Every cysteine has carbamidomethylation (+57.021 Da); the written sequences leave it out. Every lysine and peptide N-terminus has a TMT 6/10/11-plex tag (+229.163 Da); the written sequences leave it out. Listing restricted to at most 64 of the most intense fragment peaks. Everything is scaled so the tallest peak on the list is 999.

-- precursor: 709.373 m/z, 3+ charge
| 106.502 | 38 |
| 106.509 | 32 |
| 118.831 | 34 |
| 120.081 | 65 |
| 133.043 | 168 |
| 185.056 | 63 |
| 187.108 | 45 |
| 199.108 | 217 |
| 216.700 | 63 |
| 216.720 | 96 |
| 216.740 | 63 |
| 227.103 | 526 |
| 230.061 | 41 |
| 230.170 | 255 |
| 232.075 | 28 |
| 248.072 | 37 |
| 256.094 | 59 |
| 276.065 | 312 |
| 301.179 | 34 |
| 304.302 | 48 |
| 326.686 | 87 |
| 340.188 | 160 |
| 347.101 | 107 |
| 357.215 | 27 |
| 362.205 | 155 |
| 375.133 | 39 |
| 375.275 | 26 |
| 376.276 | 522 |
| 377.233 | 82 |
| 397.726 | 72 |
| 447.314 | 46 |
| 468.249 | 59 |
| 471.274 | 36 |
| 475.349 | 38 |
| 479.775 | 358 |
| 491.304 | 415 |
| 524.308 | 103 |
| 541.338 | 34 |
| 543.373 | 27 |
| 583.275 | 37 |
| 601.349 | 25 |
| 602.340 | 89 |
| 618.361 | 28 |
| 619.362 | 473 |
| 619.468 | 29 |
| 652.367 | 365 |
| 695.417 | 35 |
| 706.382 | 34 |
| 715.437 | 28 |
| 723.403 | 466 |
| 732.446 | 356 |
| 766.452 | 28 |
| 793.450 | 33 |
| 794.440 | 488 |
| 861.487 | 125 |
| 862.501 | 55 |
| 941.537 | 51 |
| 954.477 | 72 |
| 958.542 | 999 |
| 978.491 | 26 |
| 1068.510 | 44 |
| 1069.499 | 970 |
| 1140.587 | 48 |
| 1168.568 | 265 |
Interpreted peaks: 376.276 y1 +K; 491.304 y2 +D; 619.362 y3 +Q; 732.446 y4 +L; 861.487 y5 +E; 958.542 y6 +P; 479.775 y6^2; 524.308 b2 +FF; 652.367 b3 +Q; 723.403 b4 +A; 794.440 b5 +A; 954.477 b6 +C; 1069.499 b7 +D; 1168.568 b8 +V; 601.349 y3-18; 602.340 y3-17; 301.179 y3-18^2; 706.382 b4-17; 199.108 int PE-28; 227.103 int PE; 232.075 int AC; 248.072 int CD-28; 276.065 int CD; 340.188 int PEL; 347.101 int ACD; 375.133 int CDV; 468.249 int PELQ; 583.275 int PELQD; 120.081 immonium F; 133.043 immonium C(cam); 230.170 intact tag
Peptide call: FFQAACDVPELQDK (0.99)
Formula: C90[13C]8H150N20[15N]2O28S; Calculated monoisotopic mass: 2125.0920 Da; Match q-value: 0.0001; Observed mass: 2125.097 Da; Order not fixed by the main ion series: F1-F2

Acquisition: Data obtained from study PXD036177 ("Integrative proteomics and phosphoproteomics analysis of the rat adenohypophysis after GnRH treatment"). The material is from Rattus norvegicus. Sample details: material: adenohypophysis; multiplexed conditions: negative control and GnRH (gonadorelin) treated. The protease here was trypsin. Recorded with HCD fragmentation (instrument: Q Exactive HF).